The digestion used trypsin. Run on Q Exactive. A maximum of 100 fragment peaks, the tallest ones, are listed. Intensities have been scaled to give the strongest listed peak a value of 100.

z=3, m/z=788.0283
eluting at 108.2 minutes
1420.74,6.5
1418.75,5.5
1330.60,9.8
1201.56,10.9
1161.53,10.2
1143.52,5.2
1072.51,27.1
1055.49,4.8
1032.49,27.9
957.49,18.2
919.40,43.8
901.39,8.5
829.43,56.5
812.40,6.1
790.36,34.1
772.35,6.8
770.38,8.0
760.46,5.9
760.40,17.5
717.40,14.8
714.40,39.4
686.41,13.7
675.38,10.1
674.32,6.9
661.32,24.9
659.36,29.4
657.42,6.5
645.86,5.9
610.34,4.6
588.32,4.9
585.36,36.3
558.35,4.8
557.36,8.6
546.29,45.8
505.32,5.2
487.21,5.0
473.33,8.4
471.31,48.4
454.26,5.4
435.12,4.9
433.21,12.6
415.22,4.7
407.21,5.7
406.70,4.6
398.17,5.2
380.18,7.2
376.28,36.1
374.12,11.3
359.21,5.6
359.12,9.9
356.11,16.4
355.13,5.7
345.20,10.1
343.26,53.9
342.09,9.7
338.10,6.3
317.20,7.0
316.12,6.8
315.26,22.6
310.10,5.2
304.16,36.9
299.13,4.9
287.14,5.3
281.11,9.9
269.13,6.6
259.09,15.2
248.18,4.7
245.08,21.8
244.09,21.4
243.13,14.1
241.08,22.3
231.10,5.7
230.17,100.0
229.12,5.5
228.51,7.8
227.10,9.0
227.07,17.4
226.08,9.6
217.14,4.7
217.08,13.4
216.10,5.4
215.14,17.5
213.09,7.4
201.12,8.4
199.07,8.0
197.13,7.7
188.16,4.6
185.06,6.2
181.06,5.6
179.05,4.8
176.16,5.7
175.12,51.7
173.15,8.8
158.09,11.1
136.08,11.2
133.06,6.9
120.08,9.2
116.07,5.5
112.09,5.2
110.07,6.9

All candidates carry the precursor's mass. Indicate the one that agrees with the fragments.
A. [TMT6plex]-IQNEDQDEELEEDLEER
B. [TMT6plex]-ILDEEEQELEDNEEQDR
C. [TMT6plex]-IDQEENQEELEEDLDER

A
Series b and y, matched ions: 18 for A, 2 for B and 3 for C.

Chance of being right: 99%
Annotated peaks: 112.09 R-NH3 immonium, 158.09 y1-NH3, 175.12 y1, 201.12 DL-CO internal, 215.14 EL-CO internal, 216.10 NE-CO internal, 217.08 ED-CO internal, 226.08 NE-H2O internal, 227.07 ED-H2O internal, 229.12 DL internal, 230.17 intact tag, 231.10 EE-CO internal, 241.08 EE-H2O internal, 243.13 EL internal, 244.09 NE internal, 245.08 ED internal, 259.09 EE internal, 287.14 y2-NH3, 304.16 y2, 315.26 a1, 343.26 b1, 356.11 DEE-H2O internal, 359.12 NED internal, 374.12 DEE internal, 433.21 y3, 471.31 b2, 487.21 DEEL internal, 546.29 y4, 557.36 a3, 585.36 b3, 661.32 y5, 686.41 a4, 714.40 b4, 772.35 y6-H2O, 790.36 y6, 812.40 b5-NH3, 829.43 b5, 901.39 y7-H2O, 919.40 y7, 957.49 b6, 1032.49 y8, 1055.49 b7-NH3, 1072.51 b7, 1143.52 y9-H2O, 1161.53 y9, 1201.56 b8, 1330.60 b9